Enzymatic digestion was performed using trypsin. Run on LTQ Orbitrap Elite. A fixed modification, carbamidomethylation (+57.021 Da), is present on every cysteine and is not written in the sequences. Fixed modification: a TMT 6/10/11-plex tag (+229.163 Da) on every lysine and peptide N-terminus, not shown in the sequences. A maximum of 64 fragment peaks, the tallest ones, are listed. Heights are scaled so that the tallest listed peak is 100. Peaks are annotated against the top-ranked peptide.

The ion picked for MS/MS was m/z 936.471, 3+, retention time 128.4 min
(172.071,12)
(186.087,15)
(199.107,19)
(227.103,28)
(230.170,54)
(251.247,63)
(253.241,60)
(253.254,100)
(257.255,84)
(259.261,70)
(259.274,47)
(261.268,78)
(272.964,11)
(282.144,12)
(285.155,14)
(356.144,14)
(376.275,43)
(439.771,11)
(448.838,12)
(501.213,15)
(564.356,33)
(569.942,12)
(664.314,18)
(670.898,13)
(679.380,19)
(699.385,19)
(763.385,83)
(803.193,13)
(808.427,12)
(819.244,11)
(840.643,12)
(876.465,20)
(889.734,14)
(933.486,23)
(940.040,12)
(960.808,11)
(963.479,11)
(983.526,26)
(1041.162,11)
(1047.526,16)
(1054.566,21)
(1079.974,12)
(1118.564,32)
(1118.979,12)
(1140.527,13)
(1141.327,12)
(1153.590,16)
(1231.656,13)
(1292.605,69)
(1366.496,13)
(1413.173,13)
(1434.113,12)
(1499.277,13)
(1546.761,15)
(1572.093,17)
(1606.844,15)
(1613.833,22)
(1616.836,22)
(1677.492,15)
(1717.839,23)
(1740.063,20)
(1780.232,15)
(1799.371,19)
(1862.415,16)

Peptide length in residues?
Residue count: 22.

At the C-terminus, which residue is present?
That is lysine (K).

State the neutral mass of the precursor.
Multiplying (m/z − 1.00728) by 3 gives a neutral mass of 2806.391 Da.

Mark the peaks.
[(763.39, "b5"), (1292.61, "y9"), (230.17, "intact tag"), (376.28, "y1"), (564.36, "y3"), (1118.56, "b9"), (983.53, "b8-CH4SO"), (933.49, "b7"), (1054.57, "b9-CH4SO"), (876.47, "b6"), (699.39, "b5-CH4SO"), (679.38, "y4"), (664.31, "b4"), (1047.53, "b8"), (356.14, "int(PEE)"), (285.16, "int(LGN)"), (1231.66, "b10"), (808.43, "y5")]

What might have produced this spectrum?
M[Oxidation]ETGVLGNALQGVPEEEEDTSK
Conf.: secure, 99%
Alternatives: none

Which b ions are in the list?
b4, b5, b6, b7, b8, b9 and b10.